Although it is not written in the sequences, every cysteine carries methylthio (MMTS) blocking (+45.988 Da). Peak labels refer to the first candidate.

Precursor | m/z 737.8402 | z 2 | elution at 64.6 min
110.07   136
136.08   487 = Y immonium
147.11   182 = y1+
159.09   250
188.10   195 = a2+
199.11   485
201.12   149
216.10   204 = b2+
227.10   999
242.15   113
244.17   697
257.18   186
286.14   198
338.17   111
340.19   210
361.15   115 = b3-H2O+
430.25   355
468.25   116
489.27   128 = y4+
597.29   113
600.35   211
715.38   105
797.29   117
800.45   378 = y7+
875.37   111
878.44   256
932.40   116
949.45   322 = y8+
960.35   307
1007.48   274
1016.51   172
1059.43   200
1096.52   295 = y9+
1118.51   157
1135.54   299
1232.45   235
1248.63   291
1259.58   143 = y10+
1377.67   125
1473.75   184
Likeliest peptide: NTYFCPTINLDK
Reliability: 99%
Competing matches: none in contention
PTMs: only the fixed ones; Theoretical neutral mass: 1473.6632 Da; Error: +1.8 ppm; Explained intensity: 25%; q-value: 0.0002; Measured neutral mass: 1473.666 Da; Order taken from the database: N1-T2, P6-I8, N9-D11

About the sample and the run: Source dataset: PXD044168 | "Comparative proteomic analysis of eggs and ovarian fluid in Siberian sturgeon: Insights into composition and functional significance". Species sampled: Acipenser baerii. Digestion of the proteins employed trypsin. MS instrument: Orbitrap Exploris 480.